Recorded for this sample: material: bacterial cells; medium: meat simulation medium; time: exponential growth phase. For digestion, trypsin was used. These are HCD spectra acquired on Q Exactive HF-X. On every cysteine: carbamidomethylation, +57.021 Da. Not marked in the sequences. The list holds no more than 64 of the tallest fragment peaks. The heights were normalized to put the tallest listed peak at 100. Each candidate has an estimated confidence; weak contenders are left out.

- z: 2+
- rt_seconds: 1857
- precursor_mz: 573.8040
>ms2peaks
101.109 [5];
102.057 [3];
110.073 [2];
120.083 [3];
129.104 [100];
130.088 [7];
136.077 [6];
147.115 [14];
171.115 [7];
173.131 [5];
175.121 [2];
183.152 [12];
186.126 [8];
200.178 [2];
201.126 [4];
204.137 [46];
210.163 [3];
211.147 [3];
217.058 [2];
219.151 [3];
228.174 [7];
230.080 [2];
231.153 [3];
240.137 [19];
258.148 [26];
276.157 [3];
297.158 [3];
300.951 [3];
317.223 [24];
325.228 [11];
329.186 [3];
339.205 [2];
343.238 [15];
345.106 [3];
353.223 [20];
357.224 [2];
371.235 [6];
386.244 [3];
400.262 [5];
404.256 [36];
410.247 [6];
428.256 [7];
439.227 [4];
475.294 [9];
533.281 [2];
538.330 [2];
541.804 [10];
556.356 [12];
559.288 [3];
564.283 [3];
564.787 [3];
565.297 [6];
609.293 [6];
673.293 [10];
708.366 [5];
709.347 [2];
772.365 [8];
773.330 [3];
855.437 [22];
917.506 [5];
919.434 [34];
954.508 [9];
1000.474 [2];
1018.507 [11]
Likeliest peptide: KVFVSM[+15.9949]YEK
P(correct): 99%
Modified residues: oxidation on M6
Formula: C53H83N11O15S
Theoretical neutral mass: 1145.5791 Da
Error: +12.5 ppm
Protein's organism: Carnobacterium maltaromaticum
Observed mass: 1145.593 Da
Order not shown by the fragments: S5-M6
Identified fragments:
a1 101.109
immonium E 102.057
immonium F 120.083
y1-H2O 129.104
y1-NH3 130.088
immonium Y 136.077
y1 147.115
a2 200.178
b2-H2O 210.163
b2-NH3 211.147
b2 228.174
y2-H2O 258.148
y2 276.157
y3 439.227
parent-CH4SO^2 541.804
parent-NH3^2 565.297
y5-CH4SO 609.293
y5 673.293
y6-CH4SO 708.366
y6 772.365
y7-CH4SO 855.437
y7 919.434
y8-CH4SO 954.508
y8 1018.507